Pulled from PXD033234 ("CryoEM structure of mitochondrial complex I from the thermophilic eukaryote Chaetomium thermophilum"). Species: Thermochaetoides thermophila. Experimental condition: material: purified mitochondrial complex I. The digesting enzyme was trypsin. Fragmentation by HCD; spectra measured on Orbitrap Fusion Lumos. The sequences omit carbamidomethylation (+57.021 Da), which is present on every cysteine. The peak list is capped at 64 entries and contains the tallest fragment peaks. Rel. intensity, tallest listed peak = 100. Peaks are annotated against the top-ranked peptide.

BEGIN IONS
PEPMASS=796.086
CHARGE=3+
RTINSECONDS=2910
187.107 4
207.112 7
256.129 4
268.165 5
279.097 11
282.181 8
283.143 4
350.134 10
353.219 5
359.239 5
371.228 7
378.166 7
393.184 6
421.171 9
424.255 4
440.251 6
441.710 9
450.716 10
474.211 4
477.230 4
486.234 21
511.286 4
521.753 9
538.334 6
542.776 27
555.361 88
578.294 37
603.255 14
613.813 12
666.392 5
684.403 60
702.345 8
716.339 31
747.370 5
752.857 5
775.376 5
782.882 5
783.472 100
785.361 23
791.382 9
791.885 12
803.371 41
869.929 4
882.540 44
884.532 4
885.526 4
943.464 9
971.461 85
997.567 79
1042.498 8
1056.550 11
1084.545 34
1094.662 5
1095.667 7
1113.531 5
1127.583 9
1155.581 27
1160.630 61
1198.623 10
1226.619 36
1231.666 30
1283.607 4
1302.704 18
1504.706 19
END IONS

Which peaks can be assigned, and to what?
359.239 [y(3)], 555.361 [y(5)], 684.403 [y(6)], 783.472 [y(7)], 882.540 [y(8)], 997.567 [y(9)], 1160.630 [y(10)], 1231.666 [y(11)], 1302.704 [y(12)], 474.211 [b(4)], 603.255 [b(5)], 716.339 [b(6)], 803.371 [b(7)], 450.716 [b(8) 2+], 971.461 [b(9)], 486.234 [b(9) 2+], 1084.545 [b(10)], 542.776 [b(10) 2+], 1155.581 [b(11)], 578.294 [b(11) 2+], 1226.619 [b(12)], 613.813 [b(12) 2+], 1504.706 [b(14)], 752.857 [b(14) 2+], 538.334 [y(5)-NH3], 666.392 [y(6)-H2O], 785.361 [b(7)-H2O], 393.184 [b(7)-H2O 2+], 441.710 [b(8)-H2O 2+], 477.230 [b(9)-H2O 2+], 775.376 [a(7)], 943.464 [a(9)], 1056.550 [a(10)], 1127.583 [a(11)], 1198.623 [a(12)], 256.129 [internal SPA], 268.165 [internal PVA], 279.097 [internal YD], 282.181 [internal PAL], 350.134 [internal AYD], 353.219 [internal PALA], 378.166 [internal YDV], 421.171 [internal AAYD], 424.255 [internal PALAA]

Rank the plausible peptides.
DRMAEISPALAAYDVVEPVALR
Confidence: 0.99

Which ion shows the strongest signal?
m/z 783.472 = y(7); the last 7 residues (VEPVALR), charge 1+.

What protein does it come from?
NADH-ubiquinone oxidoreductase 78 kDa subunit, mitochondrial (CTHT_0005960, G0RYA1, Chaetomium thermophilum), residues 654 to 675.

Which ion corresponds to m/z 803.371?
m/z 803.371 corresponds to b(7), i.e. the first 7 residues (DRMAEIS), charge 1+.